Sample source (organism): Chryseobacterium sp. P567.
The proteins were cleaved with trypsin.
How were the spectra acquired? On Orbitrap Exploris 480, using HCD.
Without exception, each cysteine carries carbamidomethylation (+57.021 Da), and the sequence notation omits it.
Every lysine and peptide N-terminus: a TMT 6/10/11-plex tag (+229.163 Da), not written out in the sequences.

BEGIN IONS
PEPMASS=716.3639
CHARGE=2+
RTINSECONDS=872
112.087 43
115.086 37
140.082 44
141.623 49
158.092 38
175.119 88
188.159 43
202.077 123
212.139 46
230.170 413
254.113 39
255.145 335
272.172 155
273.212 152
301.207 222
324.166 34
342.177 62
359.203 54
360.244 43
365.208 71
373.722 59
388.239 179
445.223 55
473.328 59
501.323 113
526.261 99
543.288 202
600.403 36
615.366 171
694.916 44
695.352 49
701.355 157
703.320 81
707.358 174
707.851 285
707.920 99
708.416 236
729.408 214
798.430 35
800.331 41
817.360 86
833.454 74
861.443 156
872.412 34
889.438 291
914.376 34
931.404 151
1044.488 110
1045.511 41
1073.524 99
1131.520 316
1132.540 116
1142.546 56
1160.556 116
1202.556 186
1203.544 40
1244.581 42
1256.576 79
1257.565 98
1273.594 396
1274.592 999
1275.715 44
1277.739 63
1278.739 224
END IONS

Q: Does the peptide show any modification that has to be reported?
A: None to report.

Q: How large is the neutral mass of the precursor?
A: Mass (neutral) 1430.713 Da, computed as (m/z − 1.00728) × 2.

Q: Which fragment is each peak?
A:
- 175.119: y1+ +R
- 272.172: y2+ +P
- 359.203: y3+ +S
- 543.288: y5+ +PS
- 703.320: y6+ +C
- 817.360: y7+ +N
- 931.404: y8+ +N
- 1044.488: y9+ +L
- 1131.520: y10+ +S
- 301.207: b1+ +A
- 388.239: b2+ +S
- 501.323: b3+ +L
- 615.366: b4+ +N
- 729.408: b5+ +N
- 889.438: b6+ +C
- 1073.524: b8+ +PS
- 1160.556: b9+ +S
- 158.092: y1-NH3+
- 255.145: y2-NH3+
- 342.177: y3-NH3+
- 526.261: y5-NH3+
- 800.331: y7-NH3+
- 914.376: y8-NH3+
- 872.412: b6-NH3+
- 1142.546: b9-H2O+
- 273.212: a1+
- 360.244: a2+
- 473.328: a3+
- 861.443: a6+
- 707.358: prec-H2O++
- 707.851: prec-NH3++
- 112.087: imm. R-NH3
- 230.170: cleaved tag

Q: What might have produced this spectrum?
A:
- ASLNNCPSSPR (0.99)

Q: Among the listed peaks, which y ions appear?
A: y1, y2, y3, y5, y6, y7, y8, y9 and y10.

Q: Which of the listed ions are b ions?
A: b1, b2, b3, b4, b5, b6, b8 and b9.

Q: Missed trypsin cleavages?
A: No site was missed.